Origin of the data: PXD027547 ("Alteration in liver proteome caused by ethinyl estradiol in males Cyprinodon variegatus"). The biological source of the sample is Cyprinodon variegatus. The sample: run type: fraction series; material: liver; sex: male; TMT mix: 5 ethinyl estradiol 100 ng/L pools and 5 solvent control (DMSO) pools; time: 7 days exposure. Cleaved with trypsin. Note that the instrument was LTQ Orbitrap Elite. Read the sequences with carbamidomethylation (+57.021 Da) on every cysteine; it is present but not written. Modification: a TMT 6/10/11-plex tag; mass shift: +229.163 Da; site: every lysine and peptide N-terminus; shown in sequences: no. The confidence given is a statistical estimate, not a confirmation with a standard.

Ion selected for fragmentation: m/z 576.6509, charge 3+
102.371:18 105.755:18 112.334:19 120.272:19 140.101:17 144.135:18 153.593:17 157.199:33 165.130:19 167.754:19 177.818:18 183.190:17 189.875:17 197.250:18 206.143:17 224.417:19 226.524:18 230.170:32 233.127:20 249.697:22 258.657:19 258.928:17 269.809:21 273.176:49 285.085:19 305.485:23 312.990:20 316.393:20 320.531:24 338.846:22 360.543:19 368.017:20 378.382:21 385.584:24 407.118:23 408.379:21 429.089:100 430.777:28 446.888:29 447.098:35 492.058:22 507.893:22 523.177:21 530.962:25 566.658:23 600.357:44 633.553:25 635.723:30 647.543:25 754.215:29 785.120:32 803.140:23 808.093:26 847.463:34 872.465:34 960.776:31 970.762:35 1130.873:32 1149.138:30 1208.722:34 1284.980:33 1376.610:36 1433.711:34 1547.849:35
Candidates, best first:
1) LQEAGSGPSLEQIAV: 60%
Interpreted peaks:
102.371 18 ?
105.755 18 ?
112.334 19 ?
120.272 19 ?
140.101 17 ?
144.135 18 ?
153.593 17 ?
157.199 33 ?
165.130 19 ?
167.754 19 ?
177.818 18 ?
183.190 17 ?
189.875 17 ?
197.250 18 ?
206.143 17 ?
224.417 19 ?
226.524 18 ?
230.170 32 tag ion
233.127 20 ?
249.697 22 ?
258.657 19 ?
258.928 17 ?
269.809 21 ?
273.176 49 ?
285.085 19 ?
305.485 23 ?
312.990 20 ?
316.393 20 ?
320.531 24 ?
338.846 22 ?
360.543 19 ?
368.017 20 ?
378.382 21 ?
385.584 24 ?
407.118 23 ?
408.379 21 ?
429.089 100 ?
430.777 28 ?
446.888 29 ?
447.098 35 ?
492.058 22 ?
507.893 22 ?
523.177 21 ?
530.962 25 ?
566.658 23 ?
600.357 44 b3+
633.553 25 ?
635.723 30 ?
647.543 25 ?
754.215 29 ?
785.120 32 ?
803.140 23 ?
808.093 26 ?
847.463 34 ?
872.465 34 b7+
960.776 31 ?
970.762 35 ?
1130.873 32 ?
1149.138 30 ?
1208.722 34 ?
1284.980 33 ?
1376.610 36 ?
1433.711 34 ?
1547.849 35 ?